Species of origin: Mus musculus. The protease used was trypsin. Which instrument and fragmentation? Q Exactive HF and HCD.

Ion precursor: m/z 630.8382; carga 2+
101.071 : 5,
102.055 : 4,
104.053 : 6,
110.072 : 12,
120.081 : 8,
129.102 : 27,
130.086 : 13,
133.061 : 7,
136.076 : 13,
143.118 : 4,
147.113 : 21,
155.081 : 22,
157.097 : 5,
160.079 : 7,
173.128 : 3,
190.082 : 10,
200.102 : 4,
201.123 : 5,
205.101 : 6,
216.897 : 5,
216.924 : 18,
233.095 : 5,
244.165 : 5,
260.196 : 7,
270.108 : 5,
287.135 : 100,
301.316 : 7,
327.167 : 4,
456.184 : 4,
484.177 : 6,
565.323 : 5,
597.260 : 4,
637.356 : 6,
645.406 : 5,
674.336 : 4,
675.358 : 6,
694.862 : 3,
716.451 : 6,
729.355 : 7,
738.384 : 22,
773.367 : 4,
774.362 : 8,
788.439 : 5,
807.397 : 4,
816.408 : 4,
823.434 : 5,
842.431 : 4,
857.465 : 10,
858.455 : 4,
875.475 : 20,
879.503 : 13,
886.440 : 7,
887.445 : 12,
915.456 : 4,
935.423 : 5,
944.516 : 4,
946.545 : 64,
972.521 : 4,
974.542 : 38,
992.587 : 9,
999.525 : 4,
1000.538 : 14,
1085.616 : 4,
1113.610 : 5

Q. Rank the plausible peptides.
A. NRSGFILSVPGN
Conf.: 99%

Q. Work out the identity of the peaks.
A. 120.081 = imm F, 133.061 = y1, 190.082 = y2, 270.108 = y3-NH3, 287.135 = y3, 675.358 = b6, 788.439 = b7, 857.465 = b8-H2O, 858.455 = b8-NH3, 875.475 = b8, 946.545 = a9, 972.521 = y10-H2O, 974.542 = b9